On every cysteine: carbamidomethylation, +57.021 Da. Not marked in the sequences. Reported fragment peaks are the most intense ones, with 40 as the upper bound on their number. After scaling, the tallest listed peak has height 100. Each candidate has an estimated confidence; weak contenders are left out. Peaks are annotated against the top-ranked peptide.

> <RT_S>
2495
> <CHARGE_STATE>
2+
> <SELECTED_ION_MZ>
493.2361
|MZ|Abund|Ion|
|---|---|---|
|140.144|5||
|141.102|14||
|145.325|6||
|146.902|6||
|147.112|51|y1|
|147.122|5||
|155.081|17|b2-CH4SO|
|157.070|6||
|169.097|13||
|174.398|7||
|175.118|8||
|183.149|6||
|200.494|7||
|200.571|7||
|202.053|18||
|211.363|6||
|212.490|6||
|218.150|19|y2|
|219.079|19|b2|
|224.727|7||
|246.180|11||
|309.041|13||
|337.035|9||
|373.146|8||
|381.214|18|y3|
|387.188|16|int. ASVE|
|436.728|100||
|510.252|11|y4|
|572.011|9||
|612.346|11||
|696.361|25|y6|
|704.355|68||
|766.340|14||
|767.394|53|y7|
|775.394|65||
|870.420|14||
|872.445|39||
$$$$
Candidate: AM[Oxidation]ASVEYAK
ID confidence: 0.99
Elemental formula: C42H68N10O15S; Monoisotopic mass: 984.4586 Da; Precursor mass error: -1.0 ppm; Matched intensity: 32%; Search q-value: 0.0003; Protein: Uncharacterized protein (B9G79_03775, A0A1Z3N5J8); Protein positions: 341-349; Precursor neutral mass: 984.458 Da; Order not fixed by the main ion series: A1-M2, S4-V5

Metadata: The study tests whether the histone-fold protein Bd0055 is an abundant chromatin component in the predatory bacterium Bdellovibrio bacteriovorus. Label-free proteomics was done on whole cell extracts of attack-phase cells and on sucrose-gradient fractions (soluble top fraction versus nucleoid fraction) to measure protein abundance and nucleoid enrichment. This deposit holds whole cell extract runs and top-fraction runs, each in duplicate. Conditions of this sample: organism: Bdellovibrio bacteriovorus; material: cells; extract: whole cell extract; method: Q Exactive, HCD, 120 min gradient. The enzyme used for digestion was trypsin. Fragmented by HCD.